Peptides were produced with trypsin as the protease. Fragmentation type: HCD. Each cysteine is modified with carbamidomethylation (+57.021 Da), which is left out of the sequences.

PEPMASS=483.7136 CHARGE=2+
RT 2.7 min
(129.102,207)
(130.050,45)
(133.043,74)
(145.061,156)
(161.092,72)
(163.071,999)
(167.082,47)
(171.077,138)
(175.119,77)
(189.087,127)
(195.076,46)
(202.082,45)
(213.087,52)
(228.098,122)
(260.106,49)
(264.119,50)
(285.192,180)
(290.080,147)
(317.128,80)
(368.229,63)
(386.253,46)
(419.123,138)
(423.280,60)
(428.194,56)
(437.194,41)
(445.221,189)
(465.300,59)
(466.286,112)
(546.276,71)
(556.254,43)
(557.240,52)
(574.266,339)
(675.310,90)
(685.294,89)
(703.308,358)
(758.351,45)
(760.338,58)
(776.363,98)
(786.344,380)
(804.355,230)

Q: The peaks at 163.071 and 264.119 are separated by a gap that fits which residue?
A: A gap of 101.048 fits threonine (T), residue mass 101.048.

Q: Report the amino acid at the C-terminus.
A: It is glycine (G).

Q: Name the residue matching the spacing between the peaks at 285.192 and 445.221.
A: Spacing 160.029 -> cysteine (C) with carbamidomethylation, residue mass 160.031.

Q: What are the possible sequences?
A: {"KGVCEETSG": "very strong, 99%"}

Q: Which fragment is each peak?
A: immonium C(cam) 133.043; y2-H2O 145.061; internal TS-CO 161.092; y2 163.071; internal TS-H2O 171.077; internal TS 189.087; internal VC 260.106; y3 264.119; b3 285.192; internal CE 290.080; internal GVC 317.128; internal CEE 419.123; b4-NH3 428.194; b8-H2O++ 437.194; b4 445.221; b5-H2O 556.254; b5-NH3 557.240; b5 574.266; a6 675.310; b6-H2O 685.294; b6 703.308; a7 776.363; b7-H2O 786.344; b7 804.355

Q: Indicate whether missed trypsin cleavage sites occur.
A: Yes, 1; the enzyme did not cut after K1.

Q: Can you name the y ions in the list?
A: y2 and y3.

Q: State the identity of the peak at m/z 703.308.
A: m/z 703.308, ion b6, the first 6 residues (KGVCEE), charge 1+.